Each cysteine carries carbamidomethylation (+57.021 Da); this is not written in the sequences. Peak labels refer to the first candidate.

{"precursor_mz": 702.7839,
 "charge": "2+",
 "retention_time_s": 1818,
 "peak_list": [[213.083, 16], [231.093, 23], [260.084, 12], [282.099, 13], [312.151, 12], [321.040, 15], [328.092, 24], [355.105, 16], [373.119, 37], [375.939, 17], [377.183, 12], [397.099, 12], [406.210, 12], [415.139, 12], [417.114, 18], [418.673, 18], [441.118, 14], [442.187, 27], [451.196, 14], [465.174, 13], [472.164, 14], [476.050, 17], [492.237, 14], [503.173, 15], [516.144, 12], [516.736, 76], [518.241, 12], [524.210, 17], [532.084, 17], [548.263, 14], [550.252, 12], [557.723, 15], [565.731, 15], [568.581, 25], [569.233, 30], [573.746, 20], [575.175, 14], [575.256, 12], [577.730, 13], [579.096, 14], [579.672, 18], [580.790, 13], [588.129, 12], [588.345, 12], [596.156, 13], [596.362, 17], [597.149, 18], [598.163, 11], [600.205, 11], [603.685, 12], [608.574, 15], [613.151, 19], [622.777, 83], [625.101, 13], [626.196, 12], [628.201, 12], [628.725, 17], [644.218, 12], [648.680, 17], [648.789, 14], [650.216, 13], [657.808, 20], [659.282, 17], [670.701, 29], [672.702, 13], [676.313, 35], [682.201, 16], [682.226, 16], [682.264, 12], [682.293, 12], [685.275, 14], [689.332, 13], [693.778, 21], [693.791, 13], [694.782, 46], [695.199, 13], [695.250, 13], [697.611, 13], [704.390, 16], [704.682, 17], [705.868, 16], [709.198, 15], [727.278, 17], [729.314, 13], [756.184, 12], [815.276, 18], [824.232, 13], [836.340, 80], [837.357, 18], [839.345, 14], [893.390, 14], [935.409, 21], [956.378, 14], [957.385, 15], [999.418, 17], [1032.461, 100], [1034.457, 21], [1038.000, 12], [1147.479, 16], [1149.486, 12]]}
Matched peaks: 548.263 -> y4+, 676.313 -> y5+, 836.340 -> y6+, 418.673 -> y6++, 935.409 -> y7+, 1032.461 -> y8+, 516.736 -> y8++, 1147.479 -> y9+, 622.777 -> y10++, 373.119 -> b3+, 569.233 -> b5+, 956.378 -> b8+, 659.282 -> y5-NH3+, 565.731 -> y9-NH3++, 355.105 -> b3-H2O+, 693.791 -> precursor-H2O++, 312.151 -> internal DPV, 957.385 -> b8+ iso1
Likeliest peptide: CPDPVCQVCNR
P(correct): 99%
PTMs: only the fixed ones
Chemical formula: C54H89N19O19S3
Monoisotopic mass: 1403.5744 Da
Intensity explained: 32%
Bonds covered: 8 of 10
Observed mass: 1403.553 Da
Termini: one end was not made by the enzyme
Residues whose order the peaks leave open: C9-R11

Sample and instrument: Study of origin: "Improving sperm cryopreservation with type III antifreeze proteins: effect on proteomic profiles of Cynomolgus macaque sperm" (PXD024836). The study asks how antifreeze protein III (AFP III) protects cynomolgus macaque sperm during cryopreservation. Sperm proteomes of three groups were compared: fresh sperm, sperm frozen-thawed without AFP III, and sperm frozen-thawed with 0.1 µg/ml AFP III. Sample details: organism: Macaca fascicularis; material: sperm. The sample was digested using trypsin. The experiment used timsTOF Pro as its mass spectrometer.